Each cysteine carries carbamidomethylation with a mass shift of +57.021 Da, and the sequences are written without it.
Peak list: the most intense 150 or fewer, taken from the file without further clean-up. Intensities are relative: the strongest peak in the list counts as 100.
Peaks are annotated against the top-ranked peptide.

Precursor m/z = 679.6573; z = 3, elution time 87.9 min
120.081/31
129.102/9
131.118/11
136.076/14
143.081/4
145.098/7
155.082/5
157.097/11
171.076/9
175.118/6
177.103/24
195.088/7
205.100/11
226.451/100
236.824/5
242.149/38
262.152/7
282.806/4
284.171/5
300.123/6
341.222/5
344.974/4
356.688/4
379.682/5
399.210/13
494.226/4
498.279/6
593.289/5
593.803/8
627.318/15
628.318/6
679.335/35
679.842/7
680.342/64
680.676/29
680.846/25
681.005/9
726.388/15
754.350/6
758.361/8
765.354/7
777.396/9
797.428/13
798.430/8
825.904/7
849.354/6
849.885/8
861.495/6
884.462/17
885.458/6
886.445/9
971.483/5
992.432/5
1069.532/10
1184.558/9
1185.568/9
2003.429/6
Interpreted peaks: {"175.118": "y1 +R", "262.152": "y2 +S", "399.210": "y3 +H", "498.279": "y4 +V", "627.318": "y5 +E", "726.388": "y6 +V", "797.428": "y7 +A", "884.462": "y8 +S", "1069.532": "y10 +GQ", "1184.558": "y11 +D", "242.149": "b2 +IQ", "341.222": "b3 +V", "120.081": "imm F", "628.318": "y5 isotope", "798.430": "y7 isotope", "885.458": "y8 isotope", "1185.568": "y11 isotope"}
Peptide matches:
#1 IQVSM[+15.9949]MFDGQSAVEVHSR (confidence 0.50)
#2 IQVSMM[+15.9949]FDGQSAVEVHSR (confidence 0.45)
Positional isomers that this scan does not fully resolve.
Species: Homo sapiens
Measured neutral mass: 2035.950 Da

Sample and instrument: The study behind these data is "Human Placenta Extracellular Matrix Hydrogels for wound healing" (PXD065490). The sample analysed here came from Homo sapiens. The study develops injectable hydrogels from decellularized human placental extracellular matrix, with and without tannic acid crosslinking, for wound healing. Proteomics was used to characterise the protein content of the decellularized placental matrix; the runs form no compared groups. Experimental condition: material: decellularized placental extracellular matrix. The protease used was trypsin. Instrument: Orbitrap Exploris 480.